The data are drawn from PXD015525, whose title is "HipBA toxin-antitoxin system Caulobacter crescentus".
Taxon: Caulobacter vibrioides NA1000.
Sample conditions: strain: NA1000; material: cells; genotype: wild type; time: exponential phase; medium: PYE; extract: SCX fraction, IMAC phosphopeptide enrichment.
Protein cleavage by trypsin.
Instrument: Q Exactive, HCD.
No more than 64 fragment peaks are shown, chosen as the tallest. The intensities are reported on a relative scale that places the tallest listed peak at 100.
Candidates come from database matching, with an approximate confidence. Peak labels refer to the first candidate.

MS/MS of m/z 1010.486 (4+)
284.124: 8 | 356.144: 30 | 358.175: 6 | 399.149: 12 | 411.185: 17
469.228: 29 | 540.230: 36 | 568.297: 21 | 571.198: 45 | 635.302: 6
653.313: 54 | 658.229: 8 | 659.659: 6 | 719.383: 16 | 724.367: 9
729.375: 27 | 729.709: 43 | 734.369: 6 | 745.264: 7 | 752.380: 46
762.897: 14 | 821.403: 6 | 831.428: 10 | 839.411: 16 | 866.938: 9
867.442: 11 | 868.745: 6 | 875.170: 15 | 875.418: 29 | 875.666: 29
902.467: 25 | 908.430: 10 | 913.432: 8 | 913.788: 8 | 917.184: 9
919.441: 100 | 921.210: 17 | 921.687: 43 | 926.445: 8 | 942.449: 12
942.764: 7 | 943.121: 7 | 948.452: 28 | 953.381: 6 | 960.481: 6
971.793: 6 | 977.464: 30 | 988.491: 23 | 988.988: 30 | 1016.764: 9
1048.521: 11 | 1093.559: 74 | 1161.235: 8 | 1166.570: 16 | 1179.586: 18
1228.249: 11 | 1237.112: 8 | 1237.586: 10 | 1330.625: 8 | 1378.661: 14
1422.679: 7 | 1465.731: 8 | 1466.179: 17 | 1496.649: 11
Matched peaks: 719.383 [y12^2], 762.897 [y13^2], 831.428 [y14^2], 866.938 [y15^2], 902.467 [y16^2], 988.491 [y18^2], 1093.559 [y20^2], 729.375 [y20^3], 1179.586 [y22^2], 1378.661 [y26^2], 919.441 [y26^3], 948.452 [y27^3], 977.464 [y28^3], 1166.570 [y33^3], 358.175 [b3], 284.124 [int. PGE], 356.144 [int. PEE], 399.149 [int. PGED], 411.185 [int. PSPE], 469.228 [int. PEEL], 540.230 [int. PSPEE], 568.297 [int. PEELV], 571.198 [int. PGEDGD], 653.313 [int. PSPEEL], 729.709 [y20^3 13C], 867.442 [y15^2 13C], 988.988 [y18^2 13C]
Call: [-17.0265]-QFVPSPEELVSSPGEDGDPIGDAAHSPVEGIVHRYPDR (highly likely)
Modifications: cyclisation to pyroglutamate on the N-terminus
Molecular formula: C177H264N48O61
Calculated monoisotopic mass: 4037.9032 Da
Explained intensity: 63%
Backbone bonds with an ion: 13 of 37
Source protein: Lysine 2,3-aminomutase (CCNA_00753, A0A0H3C4I7)
Position in protein: 58-95
Stretches of unproven order: Q1-V3, P4-S5, P6-V10, P13-D16, G17-D18, P19-I20, G21-D22, P27-R38